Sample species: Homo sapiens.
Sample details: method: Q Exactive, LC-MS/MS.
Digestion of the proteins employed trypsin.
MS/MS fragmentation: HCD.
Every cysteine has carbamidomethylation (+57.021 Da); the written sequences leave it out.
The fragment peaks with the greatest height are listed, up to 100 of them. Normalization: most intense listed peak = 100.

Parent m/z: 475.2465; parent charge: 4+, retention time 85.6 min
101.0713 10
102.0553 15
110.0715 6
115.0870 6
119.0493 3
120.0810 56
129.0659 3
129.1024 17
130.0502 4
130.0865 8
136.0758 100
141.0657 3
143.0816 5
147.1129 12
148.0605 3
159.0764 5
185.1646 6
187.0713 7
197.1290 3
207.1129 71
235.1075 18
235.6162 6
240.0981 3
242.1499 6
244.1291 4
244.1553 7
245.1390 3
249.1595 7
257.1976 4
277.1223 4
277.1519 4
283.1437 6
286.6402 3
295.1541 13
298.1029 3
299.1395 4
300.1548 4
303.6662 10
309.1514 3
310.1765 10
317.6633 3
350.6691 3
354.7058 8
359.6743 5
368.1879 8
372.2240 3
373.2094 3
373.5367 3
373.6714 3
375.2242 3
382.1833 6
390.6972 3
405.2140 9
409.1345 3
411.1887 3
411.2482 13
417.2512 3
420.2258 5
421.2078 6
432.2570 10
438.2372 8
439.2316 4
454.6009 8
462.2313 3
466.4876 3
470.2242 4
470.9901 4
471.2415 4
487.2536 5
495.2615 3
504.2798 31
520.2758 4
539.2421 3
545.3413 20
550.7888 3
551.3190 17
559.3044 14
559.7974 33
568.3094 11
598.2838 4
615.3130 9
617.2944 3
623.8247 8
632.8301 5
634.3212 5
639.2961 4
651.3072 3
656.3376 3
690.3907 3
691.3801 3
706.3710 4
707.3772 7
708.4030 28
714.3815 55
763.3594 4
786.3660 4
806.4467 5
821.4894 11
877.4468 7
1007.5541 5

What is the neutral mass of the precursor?
1896.957 Da. Working: subtract the proton mass 1.00728 from the m/z, then multiply by 4.

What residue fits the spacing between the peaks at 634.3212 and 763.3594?
With a residue mass of 129.0426, glutamate (E) matches the gap of 129.0382.

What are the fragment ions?
101.07,imm Q
102.06,imm E
120.08,imm F
129.10,b2 2+
130.09,y1-NH3
136.08,imm Y
147.11,y1
159.08,GE-CO internal
187.07,GE internal
235.62,b4-NH3 2+
244.13,b4 2+
257.20,b2
300.15,GEL internal
309.15,b5-NH3 2+
317.66,b5 2+
354.71,y5 2+
372.22,b3
373.67,b6-NH3 2+
382.18,b6 2+
411.25,y6 2+
432.26,y3
470.22,b4-NH3
470.99,precursor-NH3 4+
471.24,y11 3+
487.25,b4
504.28,y8 2+
539.24,b9 2+
545.34,y4
559.30,y9-H2O 2+
559.80,y9-NH3 2+
568.31,y9 2+
617.29,b5-NH3
623.82,y10-H2O 2+
632.83,y10 2+
634.32,b5
690.39,y5-H2O
691.38,y5-NH3
706.37,y11 2+
708.40,y5
763.36,b6
821.49,y6
1007.55,y8

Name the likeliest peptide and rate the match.
KKN(deam)DFEQGELYLREK
Confidence in the match: very strong

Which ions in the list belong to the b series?
b2, b3, b4, b5, b6 and b9.

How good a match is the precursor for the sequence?
Calculation gives m/z 475.2468, hence an error of -0.7 ppm.

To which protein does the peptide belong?
Serine beta-lactamase-like protein LACTB, mitochondrial (LACTB, P83111), residues 283 to 297.